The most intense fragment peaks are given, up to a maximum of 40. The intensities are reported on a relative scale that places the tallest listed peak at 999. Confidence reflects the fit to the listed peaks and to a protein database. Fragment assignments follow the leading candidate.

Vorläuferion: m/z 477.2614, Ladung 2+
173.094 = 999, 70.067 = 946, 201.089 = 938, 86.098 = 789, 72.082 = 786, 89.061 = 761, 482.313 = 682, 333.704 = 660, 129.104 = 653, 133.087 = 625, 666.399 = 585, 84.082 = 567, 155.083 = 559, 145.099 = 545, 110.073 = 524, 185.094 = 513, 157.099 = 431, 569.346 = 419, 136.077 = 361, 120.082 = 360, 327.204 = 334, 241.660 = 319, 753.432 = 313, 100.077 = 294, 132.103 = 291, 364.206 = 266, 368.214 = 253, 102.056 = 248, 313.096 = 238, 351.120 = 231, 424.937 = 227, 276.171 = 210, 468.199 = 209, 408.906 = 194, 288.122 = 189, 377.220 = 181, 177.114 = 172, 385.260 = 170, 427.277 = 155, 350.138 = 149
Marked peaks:
* 70.067 = Imm-P
* 86.098 = Imm-L/I
* 102.056 = Imm-E
* 132.103 = y1
* 157.099 = internal SP-CO
* 173.094 = a2
* 185.094 = internal SP
* 201.089 = b2
* 241.660 = y4++
* 276.171 = y5-H2O++
* 288.122 = b3
* 333.704 = y6++
* 368.214 = y7-H2O++
* 377.220 = y7++
* 385.260 = y3
* 482.313 = y4
* 569.346 = y5
* 666.399 = y6
* 753.432 = y7
Shortlist: {"AESPSPPRL": 0.99}
Modifications: none; Precursor error: +11.0 ppm; Explained intensity: 53%; Backbone bonds with an ion: 6 of 8; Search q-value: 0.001; Source protein: Motor neuron and pancreas homeobox protein 1 (MNX1, P50219); Position in protein: 75-83; Order not shown by the fragments: A1-E2, P7-R8

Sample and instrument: The biological material was derived from Homo sapiens. Experimental condition: strain: HAP1; material: cultured cells; extract: HLA class I immunopeptides (W6/32 immunoprecipitation). No protease digestion was performed before the peptides were measured. Run on Q Exactive HF, fragmented with HCD.